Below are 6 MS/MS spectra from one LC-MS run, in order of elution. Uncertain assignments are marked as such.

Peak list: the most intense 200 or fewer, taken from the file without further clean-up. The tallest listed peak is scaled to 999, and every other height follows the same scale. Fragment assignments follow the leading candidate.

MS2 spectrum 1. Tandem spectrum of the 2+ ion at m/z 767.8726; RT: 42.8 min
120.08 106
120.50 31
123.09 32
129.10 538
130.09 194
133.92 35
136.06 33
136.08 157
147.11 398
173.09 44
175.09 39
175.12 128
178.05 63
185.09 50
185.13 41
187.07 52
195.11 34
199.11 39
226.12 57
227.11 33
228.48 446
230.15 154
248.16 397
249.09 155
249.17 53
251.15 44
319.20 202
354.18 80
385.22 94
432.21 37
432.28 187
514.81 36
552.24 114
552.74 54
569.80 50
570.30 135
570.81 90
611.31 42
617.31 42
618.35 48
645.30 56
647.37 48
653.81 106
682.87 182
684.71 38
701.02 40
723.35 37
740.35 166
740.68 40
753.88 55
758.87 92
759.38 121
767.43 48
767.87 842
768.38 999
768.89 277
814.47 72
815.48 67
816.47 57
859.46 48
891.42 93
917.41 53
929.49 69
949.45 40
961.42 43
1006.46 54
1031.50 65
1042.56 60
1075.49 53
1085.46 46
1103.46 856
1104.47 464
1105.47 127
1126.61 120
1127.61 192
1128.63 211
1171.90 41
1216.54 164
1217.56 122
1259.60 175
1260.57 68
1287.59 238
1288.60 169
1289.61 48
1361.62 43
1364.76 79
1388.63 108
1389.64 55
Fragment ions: none
ID: unassigned
Neutral mass: 1533.731 Da

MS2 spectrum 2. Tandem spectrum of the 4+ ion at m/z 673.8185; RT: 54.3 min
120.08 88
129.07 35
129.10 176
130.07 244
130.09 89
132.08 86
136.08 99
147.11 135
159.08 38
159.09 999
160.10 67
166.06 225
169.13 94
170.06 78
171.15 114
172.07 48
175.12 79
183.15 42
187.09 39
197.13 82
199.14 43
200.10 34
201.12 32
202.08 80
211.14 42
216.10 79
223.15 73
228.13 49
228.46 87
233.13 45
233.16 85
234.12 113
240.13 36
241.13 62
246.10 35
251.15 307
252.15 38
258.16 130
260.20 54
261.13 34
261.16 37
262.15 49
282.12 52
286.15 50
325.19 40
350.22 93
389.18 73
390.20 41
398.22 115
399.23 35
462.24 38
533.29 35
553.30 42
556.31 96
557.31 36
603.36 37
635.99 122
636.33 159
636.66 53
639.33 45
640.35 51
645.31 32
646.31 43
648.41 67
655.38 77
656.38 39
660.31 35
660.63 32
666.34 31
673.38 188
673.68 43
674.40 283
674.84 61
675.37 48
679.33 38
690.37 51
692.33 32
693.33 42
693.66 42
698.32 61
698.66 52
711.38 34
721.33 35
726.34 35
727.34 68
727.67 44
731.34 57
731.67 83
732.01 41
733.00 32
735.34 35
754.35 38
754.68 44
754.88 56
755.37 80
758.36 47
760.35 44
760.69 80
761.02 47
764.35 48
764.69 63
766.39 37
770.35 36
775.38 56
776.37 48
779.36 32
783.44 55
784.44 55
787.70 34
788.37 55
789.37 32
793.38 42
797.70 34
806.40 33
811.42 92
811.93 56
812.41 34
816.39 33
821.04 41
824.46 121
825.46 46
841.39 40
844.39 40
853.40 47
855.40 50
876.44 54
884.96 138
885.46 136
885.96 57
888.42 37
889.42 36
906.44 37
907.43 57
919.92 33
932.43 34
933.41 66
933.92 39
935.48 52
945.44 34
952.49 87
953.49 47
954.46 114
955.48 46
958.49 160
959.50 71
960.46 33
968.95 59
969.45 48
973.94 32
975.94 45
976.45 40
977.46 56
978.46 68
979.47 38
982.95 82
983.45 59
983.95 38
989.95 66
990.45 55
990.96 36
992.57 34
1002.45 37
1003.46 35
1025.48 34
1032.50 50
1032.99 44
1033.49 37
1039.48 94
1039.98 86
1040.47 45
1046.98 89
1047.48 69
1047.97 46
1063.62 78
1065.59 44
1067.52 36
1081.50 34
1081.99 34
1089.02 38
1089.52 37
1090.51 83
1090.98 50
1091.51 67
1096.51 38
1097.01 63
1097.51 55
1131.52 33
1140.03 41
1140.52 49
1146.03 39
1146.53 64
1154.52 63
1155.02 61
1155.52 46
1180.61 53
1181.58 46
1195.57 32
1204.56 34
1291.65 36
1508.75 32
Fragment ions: none
ID: no peptide assigned
Neutral mass: 2691.245 Da
Part of the spectrum fits: IHFIEAQDLQGKDTYLK (3+, m/z 673.69): y1 147.11, b2 251.15, y2 260.20, b3 398.22, y5 639.33, b6 711.38, y7 824.46, y9 1065.59, y13 1508.75

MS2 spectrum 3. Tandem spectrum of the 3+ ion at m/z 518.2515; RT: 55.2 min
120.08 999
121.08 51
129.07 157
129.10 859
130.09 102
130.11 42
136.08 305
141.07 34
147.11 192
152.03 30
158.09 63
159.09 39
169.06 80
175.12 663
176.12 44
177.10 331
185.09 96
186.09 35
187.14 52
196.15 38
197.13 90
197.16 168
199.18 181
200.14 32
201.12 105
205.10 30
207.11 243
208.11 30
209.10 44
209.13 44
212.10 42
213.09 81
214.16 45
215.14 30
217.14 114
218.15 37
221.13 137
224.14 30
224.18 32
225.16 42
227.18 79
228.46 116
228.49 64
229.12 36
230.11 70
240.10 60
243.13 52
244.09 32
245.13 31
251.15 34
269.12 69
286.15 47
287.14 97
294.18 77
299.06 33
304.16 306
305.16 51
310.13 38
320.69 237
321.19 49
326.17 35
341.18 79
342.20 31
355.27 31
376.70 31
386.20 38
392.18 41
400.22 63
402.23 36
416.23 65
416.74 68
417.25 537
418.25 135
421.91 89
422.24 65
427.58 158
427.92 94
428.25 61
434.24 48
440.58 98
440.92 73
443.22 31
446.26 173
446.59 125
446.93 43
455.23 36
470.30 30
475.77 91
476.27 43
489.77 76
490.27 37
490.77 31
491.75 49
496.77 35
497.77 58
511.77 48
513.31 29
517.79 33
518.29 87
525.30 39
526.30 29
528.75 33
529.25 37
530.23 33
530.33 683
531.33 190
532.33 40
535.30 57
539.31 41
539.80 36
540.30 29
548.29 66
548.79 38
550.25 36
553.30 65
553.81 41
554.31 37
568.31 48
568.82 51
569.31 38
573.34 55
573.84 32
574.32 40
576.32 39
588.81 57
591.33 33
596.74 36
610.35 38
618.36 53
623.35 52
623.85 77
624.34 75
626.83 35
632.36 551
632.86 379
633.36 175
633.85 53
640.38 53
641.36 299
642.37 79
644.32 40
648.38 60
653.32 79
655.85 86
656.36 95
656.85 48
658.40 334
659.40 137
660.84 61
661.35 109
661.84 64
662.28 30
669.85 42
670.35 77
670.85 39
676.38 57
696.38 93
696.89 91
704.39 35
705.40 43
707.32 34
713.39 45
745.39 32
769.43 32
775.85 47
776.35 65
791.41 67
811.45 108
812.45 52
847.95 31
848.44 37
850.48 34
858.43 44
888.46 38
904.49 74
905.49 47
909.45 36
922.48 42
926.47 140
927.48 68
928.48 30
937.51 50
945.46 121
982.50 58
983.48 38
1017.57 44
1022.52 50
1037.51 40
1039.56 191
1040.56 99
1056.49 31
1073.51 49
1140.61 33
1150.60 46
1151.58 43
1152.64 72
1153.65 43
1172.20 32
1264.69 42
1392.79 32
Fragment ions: none
ID: not identified
Neutral mass: 1551.733 Da

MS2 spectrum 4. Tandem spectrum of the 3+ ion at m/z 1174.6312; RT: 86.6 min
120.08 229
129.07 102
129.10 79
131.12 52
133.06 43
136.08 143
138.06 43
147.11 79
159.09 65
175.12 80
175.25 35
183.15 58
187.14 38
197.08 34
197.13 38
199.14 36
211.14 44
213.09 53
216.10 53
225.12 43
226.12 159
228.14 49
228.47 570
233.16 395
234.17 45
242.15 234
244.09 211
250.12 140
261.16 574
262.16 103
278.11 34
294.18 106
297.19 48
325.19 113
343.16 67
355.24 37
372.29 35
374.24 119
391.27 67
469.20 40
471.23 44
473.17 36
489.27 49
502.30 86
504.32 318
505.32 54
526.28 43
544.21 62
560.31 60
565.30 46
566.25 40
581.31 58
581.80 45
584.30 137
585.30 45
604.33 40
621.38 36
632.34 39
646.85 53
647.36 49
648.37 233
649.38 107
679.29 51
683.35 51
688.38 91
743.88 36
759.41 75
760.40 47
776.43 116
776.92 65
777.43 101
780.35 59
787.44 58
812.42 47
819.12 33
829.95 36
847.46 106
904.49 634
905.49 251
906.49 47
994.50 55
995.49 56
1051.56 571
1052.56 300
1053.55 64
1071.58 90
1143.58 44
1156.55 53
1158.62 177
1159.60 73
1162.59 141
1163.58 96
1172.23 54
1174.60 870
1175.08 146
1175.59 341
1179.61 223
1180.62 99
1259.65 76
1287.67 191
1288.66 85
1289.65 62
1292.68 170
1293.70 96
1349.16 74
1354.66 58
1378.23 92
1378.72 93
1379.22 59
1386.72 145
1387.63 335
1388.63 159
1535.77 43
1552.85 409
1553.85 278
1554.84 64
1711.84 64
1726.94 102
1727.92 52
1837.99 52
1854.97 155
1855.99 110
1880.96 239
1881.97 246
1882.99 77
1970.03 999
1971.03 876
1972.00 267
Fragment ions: none
ID: no peptide assigned
Neutral mass: 3520.872 Da

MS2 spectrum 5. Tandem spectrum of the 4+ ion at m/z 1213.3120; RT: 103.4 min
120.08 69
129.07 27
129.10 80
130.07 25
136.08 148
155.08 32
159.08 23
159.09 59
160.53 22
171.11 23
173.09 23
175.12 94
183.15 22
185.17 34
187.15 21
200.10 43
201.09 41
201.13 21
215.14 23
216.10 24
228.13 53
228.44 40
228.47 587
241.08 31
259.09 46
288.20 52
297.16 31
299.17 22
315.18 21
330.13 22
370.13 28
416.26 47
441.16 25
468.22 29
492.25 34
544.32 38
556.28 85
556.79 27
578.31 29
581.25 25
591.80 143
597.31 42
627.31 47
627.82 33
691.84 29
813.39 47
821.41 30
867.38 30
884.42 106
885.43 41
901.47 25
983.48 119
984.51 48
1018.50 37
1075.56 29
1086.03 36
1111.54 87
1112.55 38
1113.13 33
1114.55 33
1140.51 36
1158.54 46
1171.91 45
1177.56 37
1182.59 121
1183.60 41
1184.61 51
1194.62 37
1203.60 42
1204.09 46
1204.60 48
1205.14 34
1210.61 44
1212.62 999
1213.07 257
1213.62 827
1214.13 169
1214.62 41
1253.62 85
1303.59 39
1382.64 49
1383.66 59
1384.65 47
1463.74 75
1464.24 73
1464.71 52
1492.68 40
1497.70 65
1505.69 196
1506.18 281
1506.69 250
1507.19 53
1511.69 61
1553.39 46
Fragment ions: none
ID: unassigned
Neutral mass: 4849.219 Da

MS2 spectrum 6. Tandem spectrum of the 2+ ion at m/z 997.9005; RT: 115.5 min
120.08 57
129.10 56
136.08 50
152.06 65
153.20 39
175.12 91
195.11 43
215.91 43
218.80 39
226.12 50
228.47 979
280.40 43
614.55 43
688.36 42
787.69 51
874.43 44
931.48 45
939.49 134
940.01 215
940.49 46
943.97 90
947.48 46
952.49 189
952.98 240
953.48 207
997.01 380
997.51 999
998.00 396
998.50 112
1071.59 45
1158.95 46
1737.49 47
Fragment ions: none
ID: unidentified
Neutral mass: 1993.786 Da

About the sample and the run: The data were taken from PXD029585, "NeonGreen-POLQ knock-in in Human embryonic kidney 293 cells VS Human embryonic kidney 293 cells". Organism: Homo sapiens. Nuclear extracts (5 mg) immunoprecipitated with mNeonGreen-Trap magnetic agarose beads, on-bead trypsin/LysC digestion, C18 StageTip desalting; label-free nanoLC-MS/MS on Orbitrap Exploris 480. Sample conditions: strain: HEK-293T; material: nuclear extract; extract: mNeonGreen-Trap immunoprecipitation. Protease for the digest: trypsin. The instrument was Orbitrap Exploris 480, and the fragmentation method was HCD.